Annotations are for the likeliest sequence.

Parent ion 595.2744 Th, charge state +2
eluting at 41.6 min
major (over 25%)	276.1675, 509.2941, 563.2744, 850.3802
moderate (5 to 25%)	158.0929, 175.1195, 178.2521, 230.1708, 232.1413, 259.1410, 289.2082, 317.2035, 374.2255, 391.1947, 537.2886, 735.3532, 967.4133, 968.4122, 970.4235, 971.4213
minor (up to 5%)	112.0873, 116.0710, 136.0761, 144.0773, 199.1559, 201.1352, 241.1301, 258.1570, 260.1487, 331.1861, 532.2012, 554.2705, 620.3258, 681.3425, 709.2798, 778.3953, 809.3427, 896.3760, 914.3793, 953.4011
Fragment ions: 175.1195 -> y1 +R, 276.1675 -> y2 +T, 391.1947 -> y3 +D, 317.2035 -> b1 +(tmt)-S, 374.2255 -> b2 +G, 537.2886 -> b3 +Y, 914.3793 -> b6 +M(ox)DD, 158.0929 -> y1-17, 258.1570 -> y2-18, 259.1410 -> y2-17, 809.3427 -> y7-64, 620.3258 -> b4-64, 735.3532 -> b5-64, 850.3802 -> b6-64, 896.3760 -> b6-18, 289.2082 -> a1, 509.2941 -> a3, 563.2744 -> parent-64^2+, 112.0873 -> immonium R-17, 136.0761 -> immonium Y, 230.1708 -> whole tag
Peptide call: (tmt)-SGYM(ox)DDTR [0.99]
Calculated monoisotopic mass: 1188.5284 Da | Explained intensity: 81% | Backbone bonds with an ion: 6 of 7 | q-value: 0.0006 | Protein match: Cysteine-rich domain-containing protein (Dhaf_3259, B8G1M5) | Protein's organism: Desulfitobacterium hafniense | Precursor neutral mass: 1188.534 Da | Peptide ends: one end was not made by the enzyme

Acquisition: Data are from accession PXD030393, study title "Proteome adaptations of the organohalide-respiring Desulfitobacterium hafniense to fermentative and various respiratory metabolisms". Sample: Desulfitobacterium hafniense DCB-2. Cleavage enzyme: trypsin. Fragmentation by HCD; spectra measured on Orbitrap Fusion Lumos.